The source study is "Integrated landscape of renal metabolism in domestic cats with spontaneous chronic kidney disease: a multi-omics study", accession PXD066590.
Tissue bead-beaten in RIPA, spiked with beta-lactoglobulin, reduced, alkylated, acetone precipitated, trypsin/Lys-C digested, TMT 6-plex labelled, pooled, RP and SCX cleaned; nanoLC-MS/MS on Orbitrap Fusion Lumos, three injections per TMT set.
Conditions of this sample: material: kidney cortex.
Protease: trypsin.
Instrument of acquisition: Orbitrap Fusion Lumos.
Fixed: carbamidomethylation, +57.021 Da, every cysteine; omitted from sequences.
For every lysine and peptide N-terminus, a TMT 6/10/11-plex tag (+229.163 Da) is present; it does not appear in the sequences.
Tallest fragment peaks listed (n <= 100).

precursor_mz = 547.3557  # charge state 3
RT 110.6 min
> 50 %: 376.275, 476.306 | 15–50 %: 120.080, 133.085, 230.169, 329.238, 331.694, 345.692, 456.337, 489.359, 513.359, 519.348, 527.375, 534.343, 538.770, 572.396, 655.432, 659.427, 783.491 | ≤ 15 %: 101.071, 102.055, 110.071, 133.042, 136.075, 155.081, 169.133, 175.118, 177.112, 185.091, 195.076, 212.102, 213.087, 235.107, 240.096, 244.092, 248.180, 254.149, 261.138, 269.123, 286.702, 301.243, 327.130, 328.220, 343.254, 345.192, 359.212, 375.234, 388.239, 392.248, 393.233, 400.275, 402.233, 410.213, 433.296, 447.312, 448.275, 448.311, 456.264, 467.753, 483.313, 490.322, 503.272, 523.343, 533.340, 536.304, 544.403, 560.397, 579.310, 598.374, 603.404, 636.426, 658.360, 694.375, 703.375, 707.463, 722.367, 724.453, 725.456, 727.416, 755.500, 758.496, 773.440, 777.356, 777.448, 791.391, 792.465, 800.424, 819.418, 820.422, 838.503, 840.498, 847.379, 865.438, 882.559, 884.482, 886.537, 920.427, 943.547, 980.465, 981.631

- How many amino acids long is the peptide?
  11 residues.

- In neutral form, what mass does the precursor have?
  The m/z less the proton mass (1.00728), all multiplied by 3, is 1639.045 Da.

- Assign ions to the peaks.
  101.071 -> immonium Q, 230.169 -> whole tag, 286.702 -> y3^2+, 343.254 -> b1, 376.275 -> y1, 456.337 -> b2, 527.375 -> b3, 572.396 -> y3, 655.432 -> b4, 659.427 -> y4, 755.500 -> a5, 758.496 -> y5, 783.491 -> b5, 882.559 -> b6, 981.631 -> b7

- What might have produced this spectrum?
  1. LLAQQVVSPVK, probability 99%

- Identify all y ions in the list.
  y1, y3, y4 and y5.